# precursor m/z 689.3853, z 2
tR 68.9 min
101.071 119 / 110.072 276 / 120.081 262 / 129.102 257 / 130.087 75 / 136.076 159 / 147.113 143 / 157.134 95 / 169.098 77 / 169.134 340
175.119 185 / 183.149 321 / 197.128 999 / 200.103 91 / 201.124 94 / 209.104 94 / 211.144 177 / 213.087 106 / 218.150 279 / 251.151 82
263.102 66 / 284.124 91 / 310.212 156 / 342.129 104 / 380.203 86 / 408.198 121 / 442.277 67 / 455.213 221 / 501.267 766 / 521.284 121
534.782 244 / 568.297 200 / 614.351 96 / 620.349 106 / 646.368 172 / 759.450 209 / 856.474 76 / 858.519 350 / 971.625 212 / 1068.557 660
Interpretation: VPIPDELIPADAK
Confidence: 99%
Mods: none | Chemical formula: C63H104N14O20 | Theoretical neutral mass: 1376.7551 Da | Mass error: +0.7 ppm | Explained intensity: 66% | Cleavages seen: 7 of 12 | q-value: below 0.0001 | Protein: GTP cyclohydrolase II (MXAN_0122, Q1DG18) | Location: 409-421 | Taxon: Myxococcus xanthus | Observed mass: 1376.756 Da | Residues the ladder does not order: V1-P2, P4-D5, E6-L7, P9-D11
Matched peaks: y1 at 147.113, y2 at 218.150, y5 at 501.267, y6 at 614.351, y8 at 856.474, y10 at 1068.557, y10^2+ at 534.782, b2 at 197.128, b3 at 310.212, y1-18 at 129.102, y1-17 at 130.087, y2-17 at 201.124, a2 at 169.134, int. PA at 169.098, int. PI-28 at 183.149, int. PI at 211.144, int. PD at 213.087, int. PAD at 284.124, int. PDE at 342.129, int. IPDE at 455.213, int. PDELI at 568.297

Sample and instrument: Organism of origin: Myxococcus xanthus DK 1622. Sample details: strain: DK1622 derivative. Protein digestion was performed with trypsin. The instrument used was Q Exactive.